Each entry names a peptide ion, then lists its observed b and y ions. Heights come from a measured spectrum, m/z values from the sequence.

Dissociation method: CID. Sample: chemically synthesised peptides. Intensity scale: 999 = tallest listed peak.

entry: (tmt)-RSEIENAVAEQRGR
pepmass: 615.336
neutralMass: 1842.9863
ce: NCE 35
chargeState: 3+
mass: [1328.701,1199.658,1129.571,1128.621,1029.553,1000.528,958.516,886.485,844.473,835.445,815.448,806.934,729.868,728.883,716.380,715.430,686.352,664.854,645.343,621.831,602.346,600.333,565.289,516.300,515.280,500.768,479.761,473.303,443.746,422.740,408.228,388.242,386.271,358.694,358.219,323.175,301.677,258.654,237.155,232.140,175.119]
rel_int: [140,20,30,30,110,40,50,10,929,210,160,180,609,40,260,60,90,340,60,120,250,350,619,230,769,999,470,40,70,240,110,20,90,50,110,30,110,310,10,80,20]
ann: ["b10","b9","y10","b8","b7","y9","b6","y8","b5","b13 2+","y7","b12 2+","y13 2+","b11 2+","y6","b4","y12 2+","b10 2+","y5","y11 2+","b3","b9 2+","y10 2+","y4","b7 2+","y9 2+","b6 2+","b2","y8 2+","b5 2+","y7 2+","y3","b1","y6 2+","b4 2+","y5 2+","b3 2+","y4 2+","b2 2+","y2","y1"]

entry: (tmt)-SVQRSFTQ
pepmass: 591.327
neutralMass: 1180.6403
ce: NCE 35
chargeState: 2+
mass: [1035.578,934.531,865.453,787.462,766.384,700.430,638.326,544.329,518.293,482.225,467.769,433.230,416.271,395.193,394.235,350.719,319.666,317.202,248.124]
rel_int: [140,175,350,35,245,105,140,456,999,105,386,35,263,35,245,491,18,263,350]
ann: ["b7","b6","y7","b5","y6","b4","y5","b3","b7 2+","y4","b6 2+","y7 2+","b2","y3","b5 2+","b4 2+","y5 2+","b1","y2"]

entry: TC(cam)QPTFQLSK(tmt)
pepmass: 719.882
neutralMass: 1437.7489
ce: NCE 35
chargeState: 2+
mass: [1177.678,1063.488,1049.619,976.456,952.567,863.372,851.519,735.313,704.450,669.358,589.343,588.245,576.392,525.313,487.197,476.787,463.308,390.144,376.276,262.086]
rel_int: [110,60,999,150,50,100,140,100,350,40,360,50,370,210,10,10,420,130,170,100]
ann: ["y8","b9","y7","b8","y6","b7","y5","b6","y4","y9 2+","y8 2+","b5","y3","y7 2+","b4","y6 2+","y2","b3","y1","b2"]

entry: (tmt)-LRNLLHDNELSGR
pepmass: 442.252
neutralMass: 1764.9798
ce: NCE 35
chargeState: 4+
mass: [839.566,790.369,724.415,675.342,667.873,603.351,561.299,546.330,531.297,512.289,488.816,483.279,475.252,464.218,445.584,432.257,423.218,420.287,402.570,395.688,364.556,363.745,338.175,326.213,319.172,307.203,250.181,232.140,216.632,175.119]
rel_int: [20,10,10,60,440,180,150,210,20,30,270,270,10,10,80,360,30,210,999,20,440,30,20,90,649,20,20,60,20,30]
ann: ["b5","y7","b10 2+","y6","b9 2+","b8 2+","y5","b7 2+","b12 3+","b11 3+","b6 2+","b10 3+","y12 3+","y8 2+","b9 3+","y4","y11 3+","b5 2+","b8 3+","y7 2+","b7 3+","b4 2+","y6 2+","b6 3+","y3","b3 2+","b2 2+","y2","y4 2+","y1"]

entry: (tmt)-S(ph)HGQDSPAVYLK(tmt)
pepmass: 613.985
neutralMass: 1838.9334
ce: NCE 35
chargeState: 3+
mass: [1006.613,921.367,919.581,834.334,822.529,751.492,732.840,722.393,719.307,676.298,653.864,652.423,625.353,594.766,591.249,561.324,545.232,534.227,509.713,503.810,489.360,461.187,460.294,417.671,397.169,376.276,360.157,326.715,267.617]
rel_int: [20,60,60,180,50,180,300,20,50,609,280,639,10,999,80,110,769,30,70,60,460,120,200,50,10,480,20,10,30]
ann: ["y7","b6","y6","b5","y5","y4","b11 2+","y11 2+","b4","b10 2+","y10 2+","y3","y9 2+","b9 2+","b3","y8 2+","b8 2+","b2","b7 2+","y7 2+","y2","b6 2+","y6 2+","b5 2+","b1","y1","b4 2+","y3 2+","b2 2+"]